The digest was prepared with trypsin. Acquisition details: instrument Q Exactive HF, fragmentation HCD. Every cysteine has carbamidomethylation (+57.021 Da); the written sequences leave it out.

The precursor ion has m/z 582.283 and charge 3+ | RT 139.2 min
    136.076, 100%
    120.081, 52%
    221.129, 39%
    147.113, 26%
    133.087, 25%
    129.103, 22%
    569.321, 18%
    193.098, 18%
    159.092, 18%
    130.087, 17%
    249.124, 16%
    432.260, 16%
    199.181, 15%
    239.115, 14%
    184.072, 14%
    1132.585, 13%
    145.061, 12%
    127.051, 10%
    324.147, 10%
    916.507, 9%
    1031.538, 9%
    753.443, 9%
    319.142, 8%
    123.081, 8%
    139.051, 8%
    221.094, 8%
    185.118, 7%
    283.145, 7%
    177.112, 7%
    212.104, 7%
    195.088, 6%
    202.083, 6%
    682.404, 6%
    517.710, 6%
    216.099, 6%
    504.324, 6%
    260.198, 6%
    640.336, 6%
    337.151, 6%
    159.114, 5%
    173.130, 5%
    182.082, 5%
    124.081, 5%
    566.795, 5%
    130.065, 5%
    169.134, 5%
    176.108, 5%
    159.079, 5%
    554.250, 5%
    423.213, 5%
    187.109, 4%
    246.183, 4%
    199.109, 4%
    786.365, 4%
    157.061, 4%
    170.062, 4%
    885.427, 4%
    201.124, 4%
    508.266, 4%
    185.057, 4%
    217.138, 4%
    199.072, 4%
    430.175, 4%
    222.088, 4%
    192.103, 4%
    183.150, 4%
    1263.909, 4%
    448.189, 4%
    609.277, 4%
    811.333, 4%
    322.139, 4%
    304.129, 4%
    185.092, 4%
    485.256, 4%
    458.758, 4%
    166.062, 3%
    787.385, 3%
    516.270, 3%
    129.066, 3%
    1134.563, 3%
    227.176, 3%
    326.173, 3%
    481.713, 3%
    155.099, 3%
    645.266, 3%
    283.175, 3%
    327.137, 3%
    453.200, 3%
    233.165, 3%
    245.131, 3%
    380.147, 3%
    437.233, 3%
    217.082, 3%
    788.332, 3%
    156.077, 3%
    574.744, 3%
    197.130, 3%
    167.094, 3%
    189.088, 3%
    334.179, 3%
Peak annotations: 120.081 Imm-F, 127.051 b2-H2O, 129.103 y1-H2O, 130.087 y1-NH3, 136.076 Imm-Y, 145.061 b2, 147.113 y1, 159.092 Imm-W, 184.072 b3-H2O, 189.088 int TD-CO, 193.098 int GY-CO, 199.072 int TD-H2O, 202.083 b3, 217.082 int TD, 221.094 int GY, 221.129 int TF-CO, 246.183 y2, 249.124 int TF, 304.129 int GYT-H2O, 322.139 int GYT, 324.147 int HW, 380.147 int TDY, 423.213 int HWV, 432.260 y3, 437.233 int LHW, 448.189 b5-H2O, 458.758 y7^2, 485.256 int YALH, 508.266 int ALHW, 516.270 y8^2, 566.795 y9^2, 569.321 y4, 640.336 y10^2, 682.404 y5, 753.443 y6, 811.333 b8-H2O, 916.507 y7, 1031.538 y8, 1132.585 y9
Likeliest peptide: GSGYTFTDYALHWVK
Probability correct: 0.99
Close rivals: none in contention
PTMs: none
Elemental formula: C83H113N19O23
Calculated monoisotopic mass: 1743.8257 Da
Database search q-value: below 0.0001
Precursor neutral mass: 1743.827 Da
Order taken from the database: G1-S2, Y4-T5